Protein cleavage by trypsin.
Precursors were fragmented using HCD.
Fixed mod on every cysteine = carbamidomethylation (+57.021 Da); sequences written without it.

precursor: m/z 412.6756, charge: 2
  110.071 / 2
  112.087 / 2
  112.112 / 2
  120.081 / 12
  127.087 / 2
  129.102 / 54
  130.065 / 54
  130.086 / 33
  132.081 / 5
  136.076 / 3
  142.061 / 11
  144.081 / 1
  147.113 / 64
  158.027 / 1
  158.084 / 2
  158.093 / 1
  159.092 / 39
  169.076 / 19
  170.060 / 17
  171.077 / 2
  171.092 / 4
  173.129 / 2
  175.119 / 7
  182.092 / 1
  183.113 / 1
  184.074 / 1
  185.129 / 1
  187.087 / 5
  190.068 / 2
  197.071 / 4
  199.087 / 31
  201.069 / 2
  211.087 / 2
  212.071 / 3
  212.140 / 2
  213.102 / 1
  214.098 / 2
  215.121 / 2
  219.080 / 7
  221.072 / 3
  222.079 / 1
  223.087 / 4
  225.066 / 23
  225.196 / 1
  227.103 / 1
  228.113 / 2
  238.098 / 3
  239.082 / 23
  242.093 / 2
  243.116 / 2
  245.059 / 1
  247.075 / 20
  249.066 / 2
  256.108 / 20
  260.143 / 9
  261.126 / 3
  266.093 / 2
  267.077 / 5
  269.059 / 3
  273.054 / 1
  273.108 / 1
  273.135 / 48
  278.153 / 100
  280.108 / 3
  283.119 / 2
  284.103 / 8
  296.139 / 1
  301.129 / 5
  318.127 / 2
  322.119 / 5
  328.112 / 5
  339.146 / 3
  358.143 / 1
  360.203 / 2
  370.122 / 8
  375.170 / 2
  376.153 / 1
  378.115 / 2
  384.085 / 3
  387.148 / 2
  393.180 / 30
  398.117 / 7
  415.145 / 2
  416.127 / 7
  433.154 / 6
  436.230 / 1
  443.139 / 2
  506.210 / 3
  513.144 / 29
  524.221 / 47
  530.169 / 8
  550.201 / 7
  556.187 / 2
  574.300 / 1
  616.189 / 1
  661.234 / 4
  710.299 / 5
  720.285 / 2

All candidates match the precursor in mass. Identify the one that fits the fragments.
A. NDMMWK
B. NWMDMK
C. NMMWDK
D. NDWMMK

The peptide is NWMDMK (B).

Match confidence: very strong
Peak assignments:
ion	m/z
y1	147.113
y2	278.153
y3	393.180
y4	524.221
y5	710.299
b2	301.129
y1-H2O	129.102
y1-NH3	130.086
y2-H2O	260.143
y2-NH3	261.126
y3-H2O	375.170
y3-NH3	376.153
y4-H2O	506.210
b2-H2O	283.119
b2-NH3	284.103
b3-NH3	415.145
b4-NH3	530.169
a2	273.135
internal MD-CO	219.080
internal MD	247.075
internal WM	318.127
internal MDM	378.115
internal WMD	433.154
imm W	159.092